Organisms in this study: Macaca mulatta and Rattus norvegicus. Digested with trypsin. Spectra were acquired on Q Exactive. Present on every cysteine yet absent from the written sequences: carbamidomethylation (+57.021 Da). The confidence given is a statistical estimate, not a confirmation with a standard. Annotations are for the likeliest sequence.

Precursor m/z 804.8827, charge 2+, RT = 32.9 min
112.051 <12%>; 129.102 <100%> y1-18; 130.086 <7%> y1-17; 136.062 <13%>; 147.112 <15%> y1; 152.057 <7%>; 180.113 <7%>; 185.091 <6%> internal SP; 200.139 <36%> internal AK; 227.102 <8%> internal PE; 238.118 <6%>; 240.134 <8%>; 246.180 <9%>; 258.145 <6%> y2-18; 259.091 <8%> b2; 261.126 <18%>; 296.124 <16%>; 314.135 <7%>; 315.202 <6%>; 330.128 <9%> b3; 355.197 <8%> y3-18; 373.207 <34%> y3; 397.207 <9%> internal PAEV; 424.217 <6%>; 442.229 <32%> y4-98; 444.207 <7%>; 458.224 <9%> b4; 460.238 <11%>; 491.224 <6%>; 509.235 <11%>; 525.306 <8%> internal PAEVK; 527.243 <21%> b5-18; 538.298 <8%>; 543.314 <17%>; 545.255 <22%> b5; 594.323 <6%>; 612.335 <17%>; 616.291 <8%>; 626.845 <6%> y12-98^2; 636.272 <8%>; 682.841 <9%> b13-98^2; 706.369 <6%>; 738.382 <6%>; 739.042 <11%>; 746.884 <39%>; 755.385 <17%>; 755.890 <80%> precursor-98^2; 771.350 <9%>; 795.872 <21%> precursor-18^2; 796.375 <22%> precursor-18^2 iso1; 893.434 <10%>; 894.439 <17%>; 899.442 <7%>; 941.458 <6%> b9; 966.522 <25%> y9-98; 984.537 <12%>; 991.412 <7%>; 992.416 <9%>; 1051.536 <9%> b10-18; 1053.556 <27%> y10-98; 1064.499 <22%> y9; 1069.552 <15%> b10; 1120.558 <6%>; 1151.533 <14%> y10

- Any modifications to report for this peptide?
  Yes, phosphorylation on S11.

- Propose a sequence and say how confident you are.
  EEAKSPAEVKS[Phospho]PEK, 99%